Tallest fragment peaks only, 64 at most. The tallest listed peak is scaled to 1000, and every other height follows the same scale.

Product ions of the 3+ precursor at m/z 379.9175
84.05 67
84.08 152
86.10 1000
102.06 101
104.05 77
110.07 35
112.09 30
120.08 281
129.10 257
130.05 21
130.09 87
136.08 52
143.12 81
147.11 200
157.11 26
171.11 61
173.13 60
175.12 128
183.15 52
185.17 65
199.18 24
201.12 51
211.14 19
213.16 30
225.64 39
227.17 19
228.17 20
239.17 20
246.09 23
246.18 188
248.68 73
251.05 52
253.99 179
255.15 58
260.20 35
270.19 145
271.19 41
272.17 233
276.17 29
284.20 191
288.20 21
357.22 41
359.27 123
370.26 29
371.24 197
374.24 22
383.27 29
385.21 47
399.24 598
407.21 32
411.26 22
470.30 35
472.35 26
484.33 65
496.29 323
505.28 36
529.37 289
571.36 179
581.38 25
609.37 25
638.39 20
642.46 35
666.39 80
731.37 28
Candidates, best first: {"RLEPLGIIVK": "99%"}
Chemical formula: C53H96N14O13; Theoretical neutral mass: 1136.7281 Da; Error: +2.2 ppm; Share of listed intensity explained: 69%; Bonds covered: 8 of 9; Organism: Homo sapiens; Residues whose order the peaks leave open: R1-L2
Peaks accounted for:
84.05 67 <imm. E-18>
84.08 152 <imm. K-17>
86.10 1000 <imm. L/I>
102.06 101 <imm. E>
104.05 77 <unknown>
110.07 35 <unknown>
112.09 30 <imm. R-17>
120.08 281 <unknown>
129.10 257 <y1-18>
130.05 21 <unknown>
130.09 87 <y1-17>
136.08 52 <unknown>
143.12 81 <internal-LG-28>
147.11 200 <y1>
157.11 26 <unknown>
171.11 61 <internal-LG>
173.13 60 <unknown>
175.12 128 <unknown>
183.15 52 <internal-PL-28>
185.17 65 <internal-IV-28>
199.18 24 <internal-II-28>
201.12 51 <unknown>
211.14 19 <internal-PL>
213.16 30 <internal-IV>
225.64 39 <unknown>
227.17 19 <internal-II>
228.17 20 <y2-18>
239.17 20 <unknown>
246.09 23 <unknown>
246.18 188 <y2>
248.68 73 <unknown>
251.05 52 <unknown>
253.99 179 <unknown>
255.15 58 <unknown>
260.20 35 <unknown>
270.19 145 <b2>
271.19 41 <unknown>
272.17 233 <unknown>
276.17 29 <unknown>
284.20 191 <internal-LGI>
288.20 21 <unknown>
357.22 41 <unknown>
359.27 123 <y3>
370.26 29 <y7^2>
371.24 197 <a3>
374.24 22 <p-17^3>
383.27 29 <internal-GIIV>
385.21 47 <unknown>
399.24 598 <b3>
407.21 32 <unknown>
411.26 22 <unknown>
470.30 35 <unknown>
472.35 26 <y4>
484.33 65 <unknown>
496.29 323 <b4>
505.28 36 <unknown>
529.37 289 <y5>
571.36 179 <unknown>
581.38 25 <a5>
609.37 25 <b5>
638.39 20 <unknown>
642.46 35 <y6>
666.39 80 <b6>
731.37 28 <unknown>
Another precursor seems to contribute: LKDIVSLVPR, charge 3, m/z 380.58; its peaks: y1 175.12, y2 272.17, b3 357.22, b4 470.30, y4 484.33, y5 571.36

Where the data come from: Species listed for the study: Homo sapiens and Mus musculus. The protease used was trypsin. MS instrument: Q Exactive.